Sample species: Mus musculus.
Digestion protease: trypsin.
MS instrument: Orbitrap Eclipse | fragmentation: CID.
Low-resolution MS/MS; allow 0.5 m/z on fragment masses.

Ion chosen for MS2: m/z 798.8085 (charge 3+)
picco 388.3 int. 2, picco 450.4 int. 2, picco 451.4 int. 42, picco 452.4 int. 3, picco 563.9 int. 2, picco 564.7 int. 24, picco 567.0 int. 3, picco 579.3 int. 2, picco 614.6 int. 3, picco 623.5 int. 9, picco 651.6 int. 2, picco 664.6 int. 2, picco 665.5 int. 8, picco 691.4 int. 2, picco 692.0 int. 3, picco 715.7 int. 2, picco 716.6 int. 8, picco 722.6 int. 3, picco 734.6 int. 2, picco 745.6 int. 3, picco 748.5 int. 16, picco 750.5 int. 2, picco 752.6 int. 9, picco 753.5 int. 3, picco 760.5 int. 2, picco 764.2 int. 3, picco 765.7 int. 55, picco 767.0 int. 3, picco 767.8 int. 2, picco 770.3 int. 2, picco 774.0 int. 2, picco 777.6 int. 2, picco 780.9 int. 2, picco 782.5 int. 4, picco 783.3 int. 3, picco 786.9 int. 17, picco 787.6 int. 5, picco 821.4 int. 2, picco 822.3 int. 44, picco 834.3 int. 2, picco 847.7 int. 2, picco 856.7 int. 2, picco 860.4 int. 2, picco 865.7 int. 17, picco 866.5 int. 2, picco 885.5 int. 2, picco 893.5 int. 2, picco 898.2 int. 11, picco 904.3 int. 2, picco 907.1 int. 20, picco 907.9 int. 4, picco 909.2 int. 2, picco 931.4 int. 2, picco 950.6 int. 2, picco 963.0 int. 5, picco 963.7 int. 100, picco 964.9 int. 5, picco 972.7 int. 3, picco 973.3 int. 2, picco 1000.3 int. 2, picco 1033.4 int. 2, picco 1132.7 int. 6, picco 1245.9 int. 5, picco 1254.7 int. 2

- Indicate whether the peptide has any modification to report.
  Yes, namely a TMTpro tag on the N-terminus and a TMTpro tag on K17.

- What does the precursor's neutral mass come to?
  It comes to 2393.404 Da, via (m/z − 1.00728) × 3.

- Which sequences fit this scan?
  (+304.21)-VLTGNDEVIGQVLSTLK(+304.21) (confidence 0.99)

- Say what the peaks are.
  451.4 is y1; 452.4 is y1 iso1; 564.7 is y2; 665.5 is y3; 734.6 is y4-18; 752.6 is y4; 753.5 is y4 iso1; 765.7 is b12(2+); 822.3 is b13(2+); 847.7 is y5-18; 865.7 is y5; 866.5 is y5 iso1; 907.1 is b15-18(2+); 963.7 is b16-18(2+); 972.7 is b16(2+); 1132.7 is b8

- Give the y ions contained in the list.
  y1, y2, y3, y4 and y5.